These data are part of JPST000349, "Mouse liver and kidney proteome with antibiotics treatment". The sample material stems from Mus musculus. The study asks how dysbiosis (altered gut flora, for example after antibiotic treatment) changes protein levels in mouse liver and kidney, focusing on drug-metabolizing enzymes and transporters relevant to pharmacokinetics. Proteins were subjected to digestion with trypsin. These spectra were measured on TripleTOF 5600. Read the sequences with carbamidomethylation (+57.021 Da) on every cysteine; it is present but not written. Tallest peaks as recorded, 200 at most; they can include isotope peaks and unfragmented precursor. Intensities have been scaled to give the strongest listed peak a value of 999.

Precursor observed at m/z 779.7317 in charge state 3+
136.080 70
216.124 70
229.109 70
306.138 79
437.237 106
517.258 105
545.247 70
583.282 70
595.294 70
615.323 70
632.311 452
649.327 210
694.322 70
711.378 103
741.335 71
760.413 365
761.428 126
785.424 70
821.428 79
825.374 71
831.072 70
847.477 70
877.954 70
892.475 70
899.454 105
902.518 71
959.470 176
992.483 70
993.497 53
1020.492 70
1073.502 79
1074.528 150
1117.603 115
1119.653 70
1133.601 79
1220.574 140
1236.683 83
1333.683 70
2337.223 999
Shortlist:
1. RFNVDKPFIFNTFQCYLK | 90%
Mods: only the fixed ones
Calculated mass: 2336.1776 Da
Precursor error: -1.8 ppm
Explained intensity: 32%
Bond coverage: 7 of 17
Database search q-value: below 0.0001
Protein match: Proline dehydrogenase 1, mitochondrial (Prodh, Q9WU79)
Measured neutral mass: 2336.173 Da
Marked peaks:
ion	m/z
y4	583.282
b5	632.311
y5-17	694.322
b6	760.413
b14^2	877.954
y7	959.470
y8	1073.502
b9	1117.603
y9	1220.574
y10	1333.683